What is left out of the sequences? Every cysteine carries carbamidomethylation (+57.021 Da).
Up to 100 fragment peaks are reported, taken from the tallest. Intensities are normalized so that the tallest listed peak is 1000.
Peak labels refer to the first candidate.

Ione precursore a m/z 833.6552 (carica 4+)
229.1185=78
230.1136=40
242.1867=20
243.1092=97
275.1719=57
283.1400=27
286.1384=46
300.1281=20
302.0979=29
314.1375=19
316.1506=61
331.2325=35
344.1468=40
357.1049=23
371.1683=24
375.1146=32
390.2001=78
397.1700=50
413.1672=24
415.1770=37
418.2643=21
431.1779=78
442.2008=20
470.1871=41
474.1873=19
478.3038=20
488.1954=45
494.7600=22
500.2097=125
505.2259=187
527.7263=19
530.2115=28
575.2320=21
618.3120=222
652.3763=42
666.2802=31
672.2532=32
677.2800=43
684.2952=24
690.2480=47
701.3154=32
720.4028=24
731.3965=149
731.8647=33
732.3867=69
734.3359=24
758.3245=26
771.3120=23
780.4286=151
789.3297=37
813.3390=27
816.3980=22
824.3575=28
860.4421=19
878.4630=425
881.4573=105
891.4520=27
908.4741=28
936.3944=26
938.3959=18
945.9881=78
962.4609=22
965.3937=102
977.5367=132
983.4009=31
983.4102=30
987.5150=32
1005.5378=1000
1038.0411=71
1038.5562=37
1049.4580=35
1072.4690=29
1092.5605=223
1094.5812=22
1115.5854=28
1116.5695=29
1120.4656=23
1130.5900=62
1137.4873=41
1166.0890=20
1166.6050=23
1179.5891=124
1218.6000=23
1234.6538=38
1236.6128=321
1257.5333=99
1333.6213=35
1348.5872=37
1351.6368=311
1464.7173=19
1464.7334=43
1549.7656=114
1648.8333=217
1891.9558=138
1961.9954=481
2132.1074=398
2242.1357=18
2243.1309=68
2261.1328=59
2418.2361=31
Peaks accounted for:
331.2325,y3 +LAK
478.3038,y4 +F
720.4028,y6 +NQ
731.8647,y13 2+
1549.7656,y14 +S
1648.8333,y15 +V
881.4573,y16 2+ +I
945.9881,y17 2+ +E
1961.9954,y18 +A
1038.0411,y19 2+ +I
2132.1074,y20 +G
1130.5900,y21 2+ +Q
1166.0890,y22 2+ +A
2418.2361,y23 +S
243.1092,b2 +NQ
300.1281,b3 +G
371.1683,b4 +A
500.2097,b5 +E
684.2952,b7 +PS
813.3390,b8 +E
1072.4690,b11 +TSA
1257.5333,b13 +QG
1116.5695,y10-H2O
816.3980,y15-NH3 2+
2242.1357,y21-H2O
2243.1309,y21-NH3
666.2802,b7-H2O
983.4102,b10-H2O
314.1375,int(EPS)
First choice: NQGAEPSETSAQGIAEIVSGDRDAEVNQFLAK (99%)
Elemental formula: C139H223N41O54
Calculated monoisotopic mass: 3330.5964 Da
Precursor mass error: -1.4 ppm
Intensity explained: 30%
Species: Verticillium dahliae
Neutral mass: 3330.592 Da
Cleavage: one end was not made by the enzyme
Order taken from the database: N1-Q2, P6-S7, G20-V26, N27-Q28, L30-K32

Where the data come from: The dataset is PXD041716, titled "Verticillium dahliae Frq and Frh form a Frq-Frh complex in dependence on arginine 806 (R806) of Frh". Species: Verticillium dahliae JR2. The sample: strain: JR2; material: mycelium; medium: simulated xylem medium; time: 2 days; extract: GFP pull-down eluate. Peptides were generated by digestion with trypsin. MS/MS acquired on Q Exactive HF. The peak lists were processed by MaxQuant, which moves fragments of known charge to their 1+ m/z.